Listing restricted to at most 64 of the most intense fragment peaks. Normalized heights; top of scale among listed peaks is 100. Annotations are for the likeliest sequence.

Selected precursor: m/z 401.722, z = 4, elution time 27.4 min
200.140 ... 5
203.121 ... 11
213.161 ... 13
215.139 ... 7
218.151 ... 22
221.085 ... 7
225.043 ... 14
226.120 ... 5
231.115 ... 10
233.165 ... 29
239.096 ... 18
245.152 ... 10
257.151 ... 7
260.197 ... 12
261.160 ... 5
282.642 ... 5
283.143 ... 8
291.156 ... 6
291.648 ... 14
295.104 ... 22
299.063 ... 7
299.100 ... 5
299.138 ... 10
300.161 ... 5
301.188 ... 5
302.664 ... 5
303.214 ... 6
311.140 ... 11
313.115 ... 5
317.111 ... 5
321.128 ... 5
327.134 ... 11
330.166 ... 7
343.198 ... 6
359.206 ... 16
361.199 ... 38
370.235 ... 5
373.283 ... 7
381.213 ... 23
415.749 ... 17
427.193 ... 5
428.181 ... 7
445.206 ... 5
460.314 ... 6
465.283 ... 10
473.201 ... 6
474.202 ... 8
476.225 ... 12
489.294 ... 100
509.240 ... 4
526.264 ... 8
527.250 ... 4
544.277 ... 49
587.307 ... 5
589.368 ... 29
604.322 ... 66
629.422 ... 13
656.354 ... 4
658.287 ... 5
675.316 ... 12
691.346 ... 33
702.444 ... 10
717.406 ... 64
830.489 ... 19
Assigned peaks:
y2 303.21
y3 489.29
y3 2+ 245.15
y4 604.32
y4 2+ 302.66
y5 717.41
y5 2+ 359.21
y6 830.49
y6 2+ 415.75
y7 2+ 465.28
b3 343.20
b5 544.28
b6 675.32
b5-H2O 526.26
b5-NH3 527.25
b6-NH3 658.29
internal-MV-CO 203.12
internal-VI 213.16
internal-MV 231.12
internal-DNS-H2O 299.10
internal-DNS 317.11
internal-KDNS 445.21
Call: VKDNSMVIIDWRK, probability 99%
Mods: none
Elemental formula: C71H118N20O20S
Explained intensity: 49%
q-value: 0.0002
From protein: Basic juvenile hormone-suppressible protein 1 (LOC113509921, A0A6J1WF64)
Neutral mass: 1602.859 Da
Stretches of unproven order: V1-D3, N4-S5, R12-K13

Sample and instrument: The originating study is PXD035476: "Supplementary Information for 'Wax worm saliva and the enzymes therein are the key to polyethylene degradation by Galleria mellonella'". Species sampled: Galleria mellonella. Sample details: material: saliva; time: larva; medium: beeswax. Digestion of the proteins employed trypsin. Recorded on Q Exactive HF.